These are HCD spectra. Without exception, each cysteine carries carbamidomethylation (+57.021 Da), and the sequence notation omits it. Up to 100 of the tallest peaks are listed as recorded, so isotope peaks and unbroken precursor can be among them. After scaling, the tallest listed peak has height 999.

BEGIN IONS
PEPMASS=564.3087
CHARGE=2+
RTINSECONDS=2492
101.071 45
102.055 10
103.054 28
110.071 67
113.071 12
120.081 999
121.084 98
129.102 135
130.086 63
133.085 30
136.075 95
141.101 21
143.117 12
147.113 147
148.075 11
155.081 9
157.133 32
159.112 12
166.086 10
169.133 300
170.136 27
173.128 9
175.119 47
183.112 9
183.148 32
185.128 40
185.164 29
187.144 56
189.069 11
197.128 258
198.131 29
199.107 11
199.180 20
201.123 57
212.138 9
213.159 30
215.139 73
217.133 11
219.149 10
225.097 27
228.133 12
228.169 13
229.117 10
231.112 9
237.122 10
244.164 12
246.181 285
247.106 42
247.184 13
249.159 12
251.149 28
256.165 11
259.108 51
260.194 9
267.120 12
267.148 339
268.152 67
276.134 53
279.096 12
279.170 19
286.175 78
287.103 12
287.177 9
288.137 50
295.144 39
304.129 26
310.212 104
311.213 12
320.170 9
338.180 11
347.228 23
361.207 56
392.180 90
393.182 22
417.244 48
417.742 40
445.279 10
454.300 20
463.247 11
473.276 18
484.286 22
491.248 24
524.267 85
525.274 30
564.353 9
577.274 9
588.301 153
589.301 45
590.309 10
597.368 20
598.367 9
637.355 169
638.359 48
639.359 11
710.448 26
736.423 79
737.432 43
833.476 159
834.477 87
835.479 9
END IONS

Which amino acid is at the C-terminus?
Lysine, symbol K.

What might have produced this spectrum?
FFPVIYDVK 0.99

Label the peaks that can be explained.
mz,ion
147.113,y1
246.181,y2
361.207,y3
524.267,y4
637.355,y5
736.423,y6
833.476,y7
417.244,y7++
295.144,b2
129.102,y1-H2O
130.086,y1-NH3
228.169,y2-H2O
267.148,a2
169.133,internal PV-CO
185.164,internal VI-CO
197.128,internal PV
213.159,internal VI
279.096,internal YD
310.212,internal PVI
392.180,internal IYD
473.276,internal PVIY
491.248,internal VIYD
588.301,internal PVIYD
120.081,imm F
136.075,imm Y
121.084,imm F isotope
170.136,internal PV-CO isotope
198.131,internal PV isotope
247.184,y2 isotope
268.152,a2 isotope
311.213,internal PVI isotope
393.182,internal IYD isotope
417.742,y7++ isotope
525.274,y4 isotope
589.301,internal PVIYD isotope
590.309,internal PVIYD 2nd isotope
638.359,y5 isotope
639.359,y5 2nd isotope
737.432,y6 isotope
834.477,y7 isotope
835.479,y7 2nd isotope

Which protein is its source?
CCR4-NOT transcription complex subunit 7 (CNOT7, Q9UIV1), residues 188 to 196.